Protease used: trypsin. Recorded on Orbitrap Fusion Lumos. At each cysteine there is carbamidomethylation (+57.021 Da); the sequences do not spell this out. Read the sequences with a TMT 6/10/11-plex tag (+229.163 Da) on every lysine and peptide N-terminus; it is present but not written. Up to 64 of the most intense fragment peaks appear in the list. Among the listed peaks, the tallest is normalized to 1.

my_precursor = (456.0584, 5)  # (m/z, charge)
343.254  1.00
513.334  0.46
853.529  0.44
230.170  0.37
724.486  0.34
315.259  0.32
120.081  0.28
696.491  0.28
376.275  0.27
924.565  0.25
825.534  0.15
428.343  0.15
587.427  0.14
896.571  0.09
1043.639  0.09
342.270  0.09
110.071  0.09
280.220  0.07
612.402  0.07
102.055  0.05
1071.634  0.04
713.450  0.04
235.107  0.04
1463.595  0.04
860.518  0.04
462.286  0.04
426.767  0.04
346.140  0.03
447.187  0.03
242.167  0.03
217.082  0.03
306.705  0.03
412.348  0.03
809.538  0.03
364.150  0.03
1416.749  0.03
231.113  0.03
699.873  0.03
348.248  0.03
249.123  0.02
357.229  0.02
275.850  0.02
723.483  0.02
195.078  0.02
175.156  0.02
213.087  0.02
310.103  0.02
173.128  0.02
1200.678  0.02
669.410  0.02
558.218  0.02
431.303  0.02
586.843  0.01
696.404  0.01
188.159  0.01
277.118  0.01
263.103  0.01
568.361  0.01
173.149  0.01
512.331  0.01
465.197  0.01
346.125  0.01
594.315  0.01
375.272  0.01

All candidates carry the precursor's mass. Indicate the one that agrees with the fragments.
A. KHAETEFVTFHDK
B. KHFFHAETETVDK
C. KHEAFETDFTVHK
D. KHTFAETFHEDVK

Candidate C, KHEAFETDFTVHK. Matched b and y ions stand at 5 for A, 4 for B, 15 for C and 8 for D.

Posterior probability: 99%
Annotation: 102.055 is E immonium; 110.071 is H immonium; 120.081 is F immonium; 217.082 is int. TD; 230.170 is tag ion; 231.113 is int. FT-H2O; 235.107 is int. DF-CO; 242.167 is b2+++; 249.123 is int. FT; 263.103 is int. DF; 277.118 is int. FE; 306.705 is y3++; 346.125 is int. ETD; 346.140 is int. TDF-H2O; 357.229 is y4++; 364.150 is int. TDF; 376.275 is y1; 465.197 is int. TDFT; 513.334 is y2; 587.427 is b1; 594.315 is y8-H2O++; 612.402 is y3; 696.491 is a2; 699.873 is b8-H2O++; 713.450 is y4; 724.486 is b2; 825.534 is a3; 853.529 is b3; 860.518 is y5; 896.571 is a4; 924.565 is b4; 1043.639 is a5; 1071.634 is b5; 1200.678 is b6; 1416.749 is b8